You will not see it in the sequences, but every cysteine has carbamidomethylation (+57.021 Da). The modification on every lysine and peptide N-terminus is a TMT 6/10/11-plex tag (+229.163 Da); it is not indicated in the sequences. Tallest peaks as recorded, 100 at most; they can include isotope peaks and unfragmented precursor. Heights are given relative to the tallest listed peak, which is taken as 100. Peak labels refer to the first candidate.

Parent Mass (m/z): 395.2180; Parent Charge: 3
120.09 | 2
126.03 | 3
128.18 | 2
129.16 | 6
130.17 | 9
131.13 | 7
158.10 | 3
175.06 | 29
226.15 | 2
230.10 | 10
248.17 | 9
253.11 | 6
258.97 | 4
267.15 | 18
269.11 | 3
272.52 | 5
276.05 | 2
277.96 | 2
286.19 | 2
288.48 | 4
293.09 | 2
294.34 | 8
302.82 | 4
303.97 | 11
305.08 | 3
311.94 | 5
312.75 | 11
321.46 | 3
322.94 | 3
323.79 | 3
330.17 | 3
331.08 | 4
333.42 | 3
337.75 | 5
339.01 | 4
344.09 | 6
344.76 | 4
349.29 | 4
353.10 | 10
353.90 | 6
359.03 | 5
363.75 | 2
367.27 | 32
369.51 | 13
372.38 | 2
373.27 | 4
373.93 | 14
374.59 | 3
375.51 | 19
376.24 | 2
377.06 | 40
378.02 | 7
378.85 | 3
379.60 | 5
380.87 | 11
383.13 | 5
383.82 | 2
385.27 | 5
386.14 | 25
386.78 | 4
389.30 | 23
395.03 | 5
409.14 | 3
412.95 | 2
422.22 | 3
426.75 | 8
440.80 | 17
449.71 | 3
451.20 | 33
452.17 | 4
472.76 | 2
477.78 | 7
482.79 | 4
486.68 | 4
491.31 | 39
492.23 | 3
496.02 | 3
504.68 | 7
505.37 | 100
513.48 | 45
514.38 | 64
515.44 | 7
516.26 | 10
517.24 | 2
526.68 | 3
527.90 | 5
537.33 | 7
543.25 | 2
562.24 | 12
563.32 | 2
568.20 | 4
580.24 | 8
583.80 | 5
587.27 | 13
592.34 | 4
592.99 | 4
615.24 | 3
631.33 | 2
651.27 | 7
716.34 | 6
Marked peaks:
505.37 b(6)²⁺ or a(2)
377.06 b(1)
451.20 y(3)
367.27 b(4)²⁺
175.06 y(1)
389.30 p-H2O³⁺
267.15 b(2)²⁺
440.80 b(5)²⁺
587.27 b(3)-NH3
303.97 y(2)
516.26 b(2)-NH3
580.24 y(4)
651.27 y(5)
378.02 b(1)+i
452.17 y(3)+i
517.24 b(2)-NH3+i
Peptide: FRAEFER - 0.98
Modifications: only the fixed ones; Calculated mass: 1182.6348 Da; Precursor error: -2.3 ppm; Intensity explained: 39%; Bond coverage: 6 of 6; From protein: Phytanoyl-CoA dioxygenase, peroxisomal (Phyh, P57093); Organism: Rattus norvegicus

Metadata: Taxonomy: Rattus norvegicus. Recorded for this sample: strain: Han Wistar (RjHan:WI); time: 12 weeks on diet; diet: CDAA and CSAA animals mixed in one TMT plex. Digested with trypsin. Note that the data were acquired on Orbitrap Fusion Lumos with CID fragmentation. The fragment scans are low resolution (about ±0.5 m/z).